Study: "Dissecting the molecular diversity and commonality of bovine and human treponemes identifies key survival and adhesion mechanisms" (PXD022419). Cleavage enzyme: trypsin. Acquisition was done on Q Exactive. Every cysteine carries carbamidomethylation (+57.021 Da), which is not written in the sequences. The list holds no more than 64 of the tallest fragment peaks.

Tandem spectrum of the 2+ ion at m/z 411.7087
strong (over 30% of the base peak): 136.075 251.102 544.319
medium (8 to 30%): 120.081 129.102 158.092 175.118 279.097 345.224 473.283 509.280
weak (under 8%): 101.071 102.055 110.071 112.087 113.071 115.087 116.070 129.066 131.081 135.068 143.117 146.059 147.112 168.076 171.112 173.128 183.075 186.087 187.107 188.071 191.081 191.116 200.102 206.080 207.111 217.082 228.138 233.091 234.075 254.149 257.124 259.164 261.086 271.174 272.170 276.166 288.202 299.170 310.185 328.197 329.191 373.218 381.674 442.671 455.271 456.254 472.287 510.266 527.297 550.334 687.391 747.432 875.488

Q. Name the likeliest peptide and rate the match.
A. DYAQGIR (confident)

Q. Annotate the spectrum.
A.
y1+	175.118
y2+	288.202
y3+	345.224
y4+	473.283
y5+	544.319
b2+	279.097
y1-NH3+	158.092
y2-NH3+	271.174
y3-NH3+	328.197
y4-H2O+	455.271
y4-NH3+	456.254
y5-NH3+	527.297
b2-H2O+	261.086
a2+	251.102
internal GI-CO	143.117
internal GI	171.112
internal QG	186.087
internal AQ	200.102
internal AQG	257.124
internal QGI	299.170
immonium Q	101.071
immonium R-NH3	112.087
immonium Y	136.075

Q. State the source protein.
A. Lipoprotein (HMPREF9195_00177, A0AA87TG25, Treponema medium), residues 323 to 329.

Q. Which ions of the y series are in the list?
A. y1, y2, y3, y4 and y5.

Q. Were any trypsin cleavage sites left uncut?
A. None were missed.